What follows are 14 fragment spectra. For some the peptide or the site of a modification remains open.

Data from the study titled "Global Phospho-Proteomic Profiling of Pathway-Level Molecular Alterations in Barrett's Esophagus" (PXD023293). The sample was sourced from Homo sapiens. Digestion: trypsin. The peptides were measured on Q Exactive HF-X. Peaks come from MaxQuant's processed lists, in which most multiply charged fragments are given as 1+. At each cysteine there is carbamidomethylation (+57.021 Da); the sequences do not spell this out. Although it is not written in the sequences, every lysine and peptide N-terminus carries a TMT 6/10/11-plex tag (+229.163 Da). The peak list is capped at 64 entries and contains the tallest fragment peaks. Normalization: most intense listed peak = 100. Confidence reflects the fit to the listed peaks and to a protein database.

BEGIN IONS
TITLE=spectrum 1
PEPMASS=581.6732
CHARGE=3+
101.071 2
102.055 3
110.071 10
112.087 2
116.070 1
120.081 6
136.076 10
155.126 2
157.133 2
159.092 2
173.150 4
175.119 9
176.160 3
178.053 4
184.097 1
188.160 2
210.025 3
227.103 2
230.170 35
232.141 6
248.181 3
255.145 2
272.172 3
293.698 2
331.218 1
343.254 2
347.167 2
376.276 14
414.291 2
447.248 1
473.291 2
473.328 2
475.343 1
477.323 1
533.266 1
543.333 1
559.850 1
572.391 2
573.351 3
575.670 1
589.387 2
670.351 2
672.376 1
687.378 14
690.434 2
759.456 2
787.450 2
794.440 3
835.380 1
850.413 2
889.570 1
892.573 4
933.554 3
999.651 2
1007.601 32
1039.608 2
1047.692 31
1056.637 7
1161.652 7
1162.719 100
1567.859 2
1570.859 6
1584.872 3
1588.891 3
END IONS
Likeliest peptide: RWDQGLEKPR [fairly high]
Theoretical neutral mass: 1741.9993 Da | Mass error: -0.9 ppm | Residues the ladder does not order: R1-D3, Q4-K8
Fragment matches:
101.071  imm Q
102.055  imm E
112.087  imm R-NH3
159.092  imm W
175.119  y1
230.170  intact tag
255.145  y2-NH3
272.172  y2
575.670  parent-H2O 3+
670.351  b3-NH3
687.378  b3
1039.608  y7-NH3
1056.637  y7

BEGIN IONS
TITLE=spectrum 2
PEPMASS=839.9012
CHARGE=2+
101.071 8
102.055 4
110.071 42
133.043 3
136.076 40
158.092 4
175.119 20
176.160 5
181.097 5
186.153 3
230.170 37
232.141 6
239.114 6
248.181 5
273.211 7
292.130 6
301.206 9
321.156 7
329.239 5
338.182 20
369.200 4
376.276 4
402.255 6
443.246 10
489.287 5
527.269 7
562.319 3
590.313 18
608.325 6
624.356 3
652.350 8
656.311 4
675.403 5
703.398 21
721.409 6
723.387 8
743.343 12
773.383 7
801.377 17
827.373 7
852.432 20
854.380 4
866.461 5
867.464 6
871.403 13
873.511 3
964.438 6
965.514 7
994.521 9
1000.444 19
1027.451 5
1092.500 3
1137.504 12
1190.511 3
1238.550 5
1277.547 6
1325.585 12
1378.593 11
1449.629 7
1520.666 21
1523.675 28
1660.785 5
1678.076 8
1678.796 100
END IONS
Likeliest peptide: ATSYAELCSEYR [high]
Theoretical neutral mass: 1677.7871 Da | Mass error: +0.4 ppm | Residues the ladder does not order: C8-E10
Fragment matches:
102.055  imm E
133.043  imm C(cam)
136.076  imm Y
158.092  y1-NH3
175.119  y1
230.170  intact tag
273.211  a1
301.206  b1
321.156  y2-NH3
338.182  y2
402.255  b2
489.287  b3
624.356  a4
652.350  b4
723.387  b5
827.373  y6
852.432  b6
965.514  b7
1027.451  y8
1190.511  y9
1277.547  y10
1378.593  y11
1678.796  parent

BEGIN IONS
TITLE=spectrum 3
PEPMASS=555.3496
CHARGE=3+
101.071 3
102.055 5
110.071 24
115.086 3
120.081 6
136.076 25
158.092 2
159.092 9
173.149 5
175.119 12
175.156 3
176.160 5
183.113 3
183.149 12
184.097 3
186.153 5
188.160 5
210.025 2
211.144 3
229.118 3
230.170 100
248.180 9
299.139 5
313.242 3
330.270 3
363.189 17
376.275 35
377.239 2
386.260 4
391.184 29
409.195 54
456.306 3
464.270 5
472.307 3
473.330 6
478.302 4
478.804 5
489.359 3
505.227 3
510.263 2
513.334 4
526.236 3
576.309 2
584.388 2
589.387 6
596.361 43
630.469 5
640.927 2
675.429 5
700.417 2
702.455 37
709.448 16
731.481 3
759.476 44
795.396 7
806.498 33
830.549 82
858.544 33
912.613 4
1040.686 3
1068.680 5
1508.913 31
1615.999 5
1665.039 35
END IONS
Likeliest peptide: KDGVPIGYK [high]
Theoretical neutral mass: 1663.0277 Da | Mass error: -0.5 ppm | Residues the ladder does not order: K1-D2, G7-Y8
Fragment matches:
136.076  imm Y
230.170  intact tag
376.275  y1
478.302  b5 2+
596.361  y3
702.455  b2
709.448  y4
731.481  a3
759.476  b3
806.498  y5
830.549  a4
858.544  b4
1040.686  a6
1068.680  b6

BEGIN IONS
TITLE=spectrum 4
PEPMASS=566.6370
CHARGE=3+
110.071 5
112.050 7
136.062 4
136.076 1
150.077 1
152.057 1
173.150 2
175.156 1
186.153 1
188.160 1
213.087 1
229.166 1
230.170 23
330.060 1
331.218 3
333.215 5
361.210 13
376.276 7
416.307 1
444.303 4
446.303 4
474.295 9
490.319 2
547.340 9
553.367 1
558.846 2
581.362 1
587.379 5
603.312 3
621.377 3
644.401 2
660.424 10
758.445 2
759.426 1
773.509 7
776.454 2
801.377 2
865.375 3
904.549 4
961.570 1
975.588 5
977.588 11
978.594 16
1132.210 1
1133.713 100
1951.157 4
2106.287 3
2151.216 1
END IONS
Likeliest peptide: GMGGAM[Oxidation]DLVSSAK [fairly high]
Theoretical neutral mass: 1696.8894 Da | Mass error: -0.1 ppm | Residues the ladder does not order: G1-A5, M6-D7, L8-V9, S10-A12
Fragment matches:
230.170  intact tag
376.276  y1
603.312  b5
621.377  y4
801.377  b7-CH4SO
865.375  b7

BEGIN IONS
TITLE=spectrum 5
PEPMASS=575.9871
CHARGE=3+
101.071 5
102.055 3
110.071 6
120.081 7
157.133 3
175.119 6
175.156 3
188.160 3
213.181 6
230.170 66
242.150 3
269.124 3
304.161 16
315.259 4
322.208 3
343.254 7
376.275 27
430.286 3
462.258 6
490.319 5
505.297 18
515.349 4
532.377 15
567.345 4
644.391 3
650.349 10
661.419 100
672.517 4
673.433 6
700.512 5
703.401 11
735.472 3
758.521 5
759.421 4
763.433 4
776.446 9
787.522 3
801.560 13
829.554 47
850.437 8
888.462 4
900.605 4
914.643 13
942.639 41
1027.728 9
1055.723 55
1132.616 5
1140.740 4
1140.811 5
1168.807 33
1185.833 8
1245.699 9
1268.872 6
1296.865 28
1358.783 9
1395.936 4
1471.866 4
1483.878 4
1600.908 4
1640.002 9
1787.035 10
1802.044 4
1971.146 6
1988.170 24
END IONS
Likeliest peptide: TMLQM[Oxidation]ILCNK [fairly high]
Theoretical neutral mass: 1724.9393 Da | Mass error: +0.1 ppm | Residues the ladder does not order: T1-M2, L3-Q4
Fragment matches:
101.071  imm Q
230.170  intact tag
376.275  y1
462.258  b2
490.319  y2
650.349  y3
703.401  b4
763.433  y4
850.437  b5

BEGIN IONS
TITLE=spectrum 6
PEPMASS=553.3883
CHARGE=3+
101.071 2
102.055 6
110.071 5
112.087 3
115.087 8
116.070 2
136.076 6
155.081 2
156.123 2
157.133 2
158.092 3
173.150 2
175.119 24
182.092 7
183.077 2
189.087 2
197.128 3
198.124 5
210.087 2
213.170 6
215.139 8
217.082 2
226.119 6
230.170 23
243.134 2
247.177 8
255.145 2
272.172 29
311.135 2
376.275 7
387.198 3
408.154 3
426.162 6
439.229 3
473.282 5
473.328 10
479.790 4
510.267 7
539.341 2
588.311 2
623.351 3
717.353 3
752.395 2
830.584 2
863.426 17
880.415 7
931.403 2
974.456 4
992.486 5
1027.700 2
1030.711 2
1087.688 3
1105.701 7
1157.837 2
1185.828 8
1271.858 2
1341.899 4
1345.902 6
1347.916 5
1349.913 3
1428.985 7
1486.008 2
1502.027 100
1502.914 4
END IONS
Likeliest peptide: AKAVKPK [low] or AKVAKPK [very low]
Fragment matches under the best match:
230.170  intact tag
376.275  y1
473.328  y2
830.584  y3
1157.837  a5
1185.828  b5

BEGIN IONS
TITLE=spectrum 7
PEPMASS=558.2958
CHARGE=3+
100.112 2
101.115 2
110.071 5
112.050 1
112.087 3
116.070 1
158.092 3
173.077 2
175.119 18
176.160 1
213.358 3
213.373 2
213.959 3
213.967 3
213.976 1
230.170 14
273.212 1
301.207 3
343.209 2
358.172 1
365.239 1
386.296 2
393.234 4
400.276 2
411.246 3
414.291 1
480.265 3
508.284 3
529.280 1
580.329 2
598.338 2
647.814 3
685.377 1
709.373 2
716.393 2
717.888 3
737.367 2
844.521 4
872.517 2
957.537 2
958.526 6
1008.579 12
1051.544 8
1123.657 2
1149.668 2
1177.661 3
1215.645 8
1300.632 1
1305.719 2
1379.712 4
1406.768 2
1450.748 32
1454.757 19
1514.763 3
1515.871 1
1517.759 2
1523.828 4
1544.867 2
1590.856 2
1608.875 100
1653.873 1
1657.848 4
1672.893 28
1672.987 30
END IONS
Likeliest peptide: YSQEM[Oxidation]KQER [fairly high]
Theoretical neutral mass: 1671.8656 Da | Mass error: -0.0 ppm | Residues the ladder does not order: Q3-E4, M5-E8
Fragment matches:
112.087  imm R-NH3
158.092  y1-NH3
175.119  y1
230.170  intact tag
365.239  a1
393.234  b1
480.265  b2
580.329  a3
709.373  a4
737.367  b4
872.517  y5-CH4SO
1177.661  b6-CH4SO
1305.719  b7-CH4SO

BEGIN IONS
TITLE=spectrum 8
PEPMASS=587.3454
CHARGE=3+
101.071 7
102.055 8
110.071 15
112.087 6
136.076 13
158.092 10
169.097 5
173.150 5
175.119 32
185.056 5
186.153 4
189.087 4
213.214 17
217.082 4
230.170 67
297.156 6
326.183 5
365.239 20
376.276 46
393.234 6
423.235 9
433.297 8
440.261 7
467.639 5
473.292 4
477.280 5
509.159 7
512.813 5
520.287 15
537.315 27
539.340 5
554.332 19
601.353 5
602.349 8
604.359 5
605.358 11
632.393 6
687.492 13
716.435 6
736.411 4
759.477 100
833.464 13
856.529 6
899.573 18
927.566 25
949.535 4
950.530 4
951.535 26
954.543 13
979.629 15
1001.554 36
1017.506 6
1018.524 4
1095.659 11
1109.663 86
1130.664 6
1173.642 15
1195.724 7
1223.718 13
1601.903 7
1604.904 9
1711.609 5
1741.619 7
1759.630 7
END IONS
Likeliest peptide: GKDPAPAQPPPAR [high]
Theoretical neutral mass: 1759.0146 Da | Mass error: -0.2 ppm | Residues the ladder does not order: G1-D3, P10-A12
Fragment matches:
101.071  imm Q
112.087  imm R-NH3
158.092  y1-NH3
175.119  y1
230.170  intact tag
297.156  internal-PAQ
326.183  y3-NH3
423.235  y4-NH3
440.261  y4
512.813  b6 2+
520.287  y5-NH3
537.315  y5
736.411  y7
759.477  b3
833.464  y8
856.529  b4
899.573  a5
927.566  b5
1001.554  y10
1095.659  b7
1195.724  a8
1223.718  b8

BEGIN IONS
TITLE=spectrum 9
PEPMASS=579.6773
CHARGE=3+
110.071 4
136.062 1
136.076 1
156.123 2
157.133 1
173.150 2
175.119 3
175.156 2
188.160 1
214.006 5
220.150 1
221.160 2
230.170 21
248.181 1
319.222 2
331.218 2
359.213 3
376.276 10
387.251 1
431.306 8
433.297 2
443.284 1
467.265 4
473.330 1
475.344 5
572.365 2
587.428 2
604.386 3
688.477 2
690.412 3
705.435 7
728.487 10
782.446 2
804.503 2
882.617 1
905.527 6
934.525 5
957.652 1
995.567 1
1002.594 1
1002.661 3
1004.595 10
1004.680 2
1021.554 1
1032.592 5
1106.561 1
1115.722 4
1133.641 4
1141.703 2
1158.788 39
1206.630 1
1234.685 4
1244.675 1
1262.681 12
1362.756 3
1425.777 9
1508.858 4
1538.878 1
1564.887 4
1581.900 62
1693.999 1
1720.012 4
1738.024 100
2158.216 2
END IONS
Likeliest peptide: EKGCVTEVK [fairly high]
Theoretical neutral mass: 1736.0111 Da | Mass error: -0.6 ppm | Residues the ladder does not order: none
Fragment matches:
230.170  intact tag
331.218  a1
359.213  b1
376.276  y1
387.251  b3 2+
467.265  b4 2+
475.344  y2
604.386  y3
688.477  a2
705.435  y4
804.503  y5
1004.595  a5
1021.554  y7
1032.592  b5
1133.641  b6
1234.685  a7
1244.675  b7-H2O
1262.681  b7

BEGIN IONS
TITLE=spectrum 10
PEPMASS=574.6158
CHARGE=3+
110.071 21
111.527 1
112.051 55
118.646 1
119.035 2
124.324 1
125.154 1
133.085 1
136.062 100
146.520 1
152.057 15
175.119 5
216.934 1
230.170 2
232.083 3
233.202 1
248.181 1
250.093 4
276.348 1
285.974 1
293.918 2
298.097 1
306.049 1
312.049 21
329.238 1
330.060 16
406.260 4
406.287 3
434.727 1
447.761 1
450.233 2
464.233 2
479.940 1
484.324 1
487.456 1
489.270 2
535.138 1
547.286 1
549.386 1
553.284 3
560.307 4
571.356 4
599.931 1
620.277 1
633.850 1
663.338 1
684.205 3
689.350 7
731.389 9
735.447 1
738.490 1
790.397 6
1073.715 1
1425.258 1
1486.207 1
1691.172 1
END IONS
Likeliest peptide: VCAETHCSM[Oxidation]LLR [fairly high]
Theoretical neutral mass: 1720.8262 Da | Mass error: -0.3 ppm | Residues the ladder does not order: C7-L11
Fragment matches:
110.071  imm H
175.119  y1
230.170  intact tag
329.238  b1
464.233  b6 2+
484.324  y4-CH4SO
489.270  b2
553.284  parent-CH4SO 3+
560.307  b3
571.356  y5-CH4SO
689.350  b4
731.389  y6-CH4SO
790.397  b5

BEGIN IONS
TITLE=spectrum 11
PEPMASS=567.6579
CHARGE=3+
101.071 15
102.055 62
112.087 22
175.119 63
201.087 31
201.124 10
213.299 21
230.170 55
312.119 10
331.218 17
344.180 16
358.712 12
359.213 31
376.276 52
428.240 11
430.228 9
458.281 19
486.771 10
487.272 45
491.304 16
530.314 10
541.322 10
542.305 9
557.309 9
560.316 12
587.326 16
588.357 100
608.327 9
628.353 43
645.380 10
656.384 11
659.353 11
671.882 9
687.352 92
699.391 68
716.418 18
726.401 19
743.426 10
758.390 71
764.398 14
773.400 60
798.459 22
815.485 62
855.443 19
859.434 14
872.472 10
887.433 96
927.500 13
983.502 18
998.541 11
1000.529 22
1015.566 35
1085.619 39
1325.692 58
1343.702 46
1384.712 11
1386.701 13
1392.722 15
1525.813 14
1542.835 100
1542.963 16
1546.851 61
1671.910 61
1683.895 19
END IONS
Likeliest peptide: EVEREQLPDK [high]
Theoretical neutral mass: 1699.9510 Da | Mass error: +0.5 ppm | Residues the ladder does not order: none
Fragment matches:
101.071  imm Q
102.055  imm E
112.087  imm R-NH3
230.170  intact tag
331.218  a1
359.213  b1
376.276  y1
458.281  b2
491.304  y2
557.309  b7 2+
587.326  b3
588.357  y3
671.882  y9 2+
726.401  b4-NH3
743.426  b4
855.443  b5-NH3
872.472  b5
983.502  b6-NH3
1000.529  b6
1325.692  b9

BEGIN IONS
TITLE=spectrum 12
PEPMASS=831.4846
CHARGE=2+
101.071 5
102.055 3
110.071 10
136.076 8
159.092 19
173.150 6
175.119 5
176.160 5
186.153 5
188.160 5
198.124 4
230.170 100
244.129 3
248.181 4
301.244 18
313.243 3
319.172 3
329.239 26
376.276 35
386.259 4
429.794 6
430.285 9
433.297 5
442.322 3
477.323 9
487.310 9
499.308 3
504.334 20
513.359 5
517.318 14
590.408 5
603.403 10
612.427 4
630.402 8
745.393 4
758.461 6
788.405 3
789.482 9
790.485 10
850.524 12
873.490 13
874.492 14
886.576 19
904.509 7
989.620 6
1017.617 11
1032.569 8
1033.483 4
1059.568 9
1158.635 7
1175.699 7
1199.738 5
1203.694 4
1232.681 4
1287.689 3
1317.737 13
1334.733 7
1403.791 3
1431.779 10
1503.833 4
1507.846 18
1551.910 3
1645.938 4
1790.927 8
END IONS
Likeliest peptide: VTSIQDWVQK [high]
Theoretical neutral mass: 1660.9554 Da | Mass error: -0.5 ppm | Residues the ladder does not order: none
Fragment matches:
101.071  imm Q
159.092  imm W
230.170  intact tag
301.244  a1
329.239  b1
376.276  y1
430.285  b2
487.310  y2-NH3
499.308  b3-H2O
504.334  y2
517.318  b3
603.403  y3
630.402  b4
758.461  b5
789.482  y4
873.490  b6
874.492  b6 13C
904.509  y5
1032.569  y6
1059.568  b7
1158.635  b8
1232.681  y8

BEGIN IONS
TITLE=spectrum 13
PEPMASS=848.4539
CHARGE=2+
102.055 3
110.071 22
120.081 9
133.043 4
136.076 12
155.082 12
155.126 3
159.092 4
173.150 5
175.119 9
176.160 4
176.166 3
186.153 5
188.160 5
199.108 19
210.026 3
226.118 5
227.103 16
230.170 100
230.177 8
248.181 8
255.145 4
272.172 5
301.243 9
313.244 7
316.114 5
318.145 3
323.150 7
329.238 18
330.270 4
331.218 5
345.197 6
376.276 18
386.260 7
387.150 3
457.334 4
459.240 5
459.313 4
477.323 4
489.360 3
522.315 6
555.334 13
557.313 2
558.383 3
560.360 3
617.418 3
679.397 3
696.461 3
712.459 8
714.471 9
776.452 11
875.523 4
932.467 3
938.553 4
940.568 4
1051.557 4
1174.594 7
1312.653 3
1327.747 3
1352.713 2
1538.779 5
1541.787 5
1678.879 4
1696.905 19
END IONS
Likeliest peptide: DNLSSWLEHLPR [fairly high]
Theoretical neutral mass: 1694.8943 Da | Mass error: -0.6 ppm | Residues the ladder does not order: L3-W6, L7-E8, H9-L10
Fragment matches:
102.055  imm E
110.071  imm H
159.092  imm W
175.119  y1
230.170  intact tag
255.145  y2-NH3
272.172  y2
345.197  b1
459.240  b2
522.315  y4
932.467  b6
1174.594  b8

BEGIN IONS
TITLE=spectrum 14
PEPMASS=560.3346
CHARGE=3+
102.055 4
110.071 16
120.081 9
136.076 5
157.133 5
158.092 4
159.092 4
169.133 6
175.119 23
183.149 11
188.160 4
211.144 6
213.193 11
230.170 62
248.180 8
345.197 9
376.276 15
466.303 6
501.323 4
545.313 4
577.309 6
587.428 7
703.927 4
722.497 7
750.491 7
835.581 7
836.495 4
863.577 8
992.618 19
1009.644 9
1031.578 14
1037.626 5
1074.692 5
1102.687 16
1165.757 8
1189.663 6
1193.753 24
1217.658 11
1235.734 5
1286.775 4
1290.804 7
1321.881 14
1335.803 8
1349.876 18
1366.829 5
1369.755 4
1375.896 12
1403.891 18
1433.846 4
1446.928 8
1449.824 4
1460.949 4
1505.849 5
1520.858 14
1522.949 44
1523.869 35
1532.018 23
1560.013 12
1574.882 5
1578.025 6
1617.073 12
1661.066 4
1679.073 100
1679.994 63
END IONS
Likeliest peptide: DVTLSKPSFAR [fairly high]
Theoretical neutral mass: 1677.9820 Da | Mass error: +0.0 ppm | Residues the ladder does not order: L4-K6, P7-S8
Fragment matches:
120.081  imm F
158.092  y1-NH3
175.119  y1
230.170  intact tag
345.197  b1
545.313  b3
577.309  y5
1074.692  a6
1102.687  b6
1235.734  y9
1286.775  b8
1433.846  b9